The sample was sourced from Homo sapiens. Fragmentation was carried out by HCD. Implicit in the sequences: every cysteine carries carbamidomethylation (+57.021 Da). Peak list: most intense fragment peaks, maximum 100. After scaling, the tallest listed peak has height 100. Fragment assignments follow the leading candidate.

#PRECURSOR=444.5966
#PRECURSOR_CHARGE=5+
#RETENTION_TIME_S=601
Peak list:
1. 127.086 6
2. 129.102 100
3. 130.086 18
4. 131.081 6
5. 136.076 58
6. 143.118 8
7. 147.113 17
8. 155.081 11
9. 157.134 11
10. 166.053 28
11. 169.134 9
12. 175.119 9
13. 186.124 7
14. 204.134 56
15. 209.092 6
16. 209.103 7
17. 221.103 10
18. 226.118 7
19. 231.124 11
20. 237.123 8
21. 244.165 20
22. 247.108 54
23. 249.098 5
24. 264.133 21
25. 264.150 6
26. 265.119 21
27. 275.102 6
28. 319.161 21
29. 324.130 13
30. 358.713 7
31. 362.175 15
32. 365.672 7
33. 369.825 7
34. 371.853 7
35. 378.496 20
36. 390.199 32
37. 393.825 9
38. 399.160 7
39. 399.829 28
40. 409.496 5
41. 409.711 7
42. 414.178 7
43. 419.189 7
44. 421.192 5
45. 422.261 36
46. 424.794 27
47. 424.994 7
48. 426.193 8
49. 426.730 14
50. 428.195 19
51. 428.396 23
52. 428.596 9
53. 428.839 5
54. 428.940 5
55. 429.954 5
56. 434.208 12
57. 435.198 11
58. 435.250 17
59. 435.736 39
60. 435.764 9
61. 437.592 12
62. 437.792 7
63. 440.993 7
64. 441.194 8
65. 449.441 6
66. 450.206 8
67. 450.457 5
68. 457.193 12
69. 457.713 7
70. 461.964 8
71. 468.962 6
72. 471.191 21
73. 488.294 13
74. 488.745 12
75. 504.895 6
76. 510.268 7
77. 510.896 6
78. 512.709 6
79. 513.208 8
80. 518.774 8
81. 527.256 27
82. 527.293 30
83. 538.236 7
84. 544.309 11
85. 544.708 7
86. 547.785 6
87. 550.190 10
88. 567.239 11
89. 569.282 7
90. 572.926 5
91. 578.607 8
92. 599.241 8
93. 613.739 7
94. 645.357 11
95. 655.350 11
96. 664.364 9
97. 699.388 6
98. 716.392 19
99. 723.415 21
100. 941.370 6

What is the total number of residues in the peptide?
18 amino acid residues.

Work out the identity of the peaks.
129.10 y1-H2O; 136.08 imm(Y); 204.13 y2; 390.20 y4; 527.26 y5; 264.13 y5(2+); 265.12 a2; 319.16 y3; 471.19 b7-H2O(2+); 130.09 y1-NH3; 147.11 y1; 324.13 HAD internal; 488.75 y9(2+); 655.35 y6; 441.19 precursor-NH3(5+); 371.85 y10(3+); 440.99 precursor-H2O(5+); 409.71 y7(2+); 538.24 HERD internal; 544.71 b8-H2O(2+); 186.12 y2-H2O; 941.37 b7-H2O; 275.10 b2-H2O

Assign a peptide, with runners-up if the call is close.
EYEHERDM[Oxidation]HSAYKHADGK, probability 0.99

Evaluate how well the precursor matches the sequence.
m/z calculated: 444.5972. Resulting error: -1.4 ppm.

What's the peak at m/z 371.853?
The ion y10(3+) accounts for m/z 371.853: the last 10 residues (HSAYKHADGK), charge 3+.

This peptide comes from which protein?
U1 small nuclear ribonucleoprotein 70 kDa (SNRNP70, P08621), residues 150 to 167.